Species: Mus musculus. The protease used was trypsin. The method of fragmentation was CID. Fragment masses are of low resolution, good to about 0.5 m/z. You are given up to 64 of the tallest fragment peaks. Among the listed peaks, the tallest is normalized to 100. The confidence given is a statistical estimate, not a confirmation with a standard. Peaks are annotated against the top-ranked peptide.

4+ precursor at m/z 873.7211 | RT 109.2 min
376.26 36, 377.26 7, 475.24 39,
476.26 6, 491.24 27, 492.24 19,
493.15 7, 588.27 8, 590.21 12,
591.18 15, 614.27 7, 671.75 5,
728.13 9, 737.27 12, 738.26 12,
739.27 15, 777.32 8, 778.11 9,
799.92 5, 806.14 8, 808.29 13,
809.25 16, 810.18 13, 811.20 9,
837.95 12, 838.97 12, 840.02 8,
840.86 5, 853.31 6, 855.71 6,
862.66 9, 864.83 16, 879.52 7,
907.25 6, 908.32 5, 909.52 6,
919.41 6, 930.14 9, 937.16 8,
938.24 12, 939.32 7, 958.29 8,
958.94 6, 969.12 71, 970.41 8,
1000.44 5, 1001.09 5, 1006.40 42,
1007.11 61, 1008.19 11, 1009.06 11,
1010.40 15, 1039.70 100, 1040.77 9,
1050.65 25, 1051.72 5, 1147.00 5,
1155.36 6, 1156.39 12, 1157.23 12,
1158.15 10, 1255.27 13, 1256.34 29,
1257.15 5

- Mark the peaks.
  376.26 -> y1 +K[TMT6plex], 475.24 -> y2 +V, 588.27 -> y3 +L, 970.41 -> y16++, 728.13 -> b11++, 806.14 -> b13++ +VG, 879.52 -> b14++ +F, 930.14 -> b15++ +T, 1050.65 -> b18++ +GLA, 377.26 -> y1 M+1, 476.26 -> y2 M+1

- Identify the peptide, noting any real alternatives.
  [TMT6plex]-HDNVSILFADIVGFTGLASQC[Carbamidomethyl]TAQELVK[TMT6plex]
Reliability: very high

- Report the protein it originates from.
  Adenylate cyclase type 1 (Adcy1, O88444), residues 298 to 325.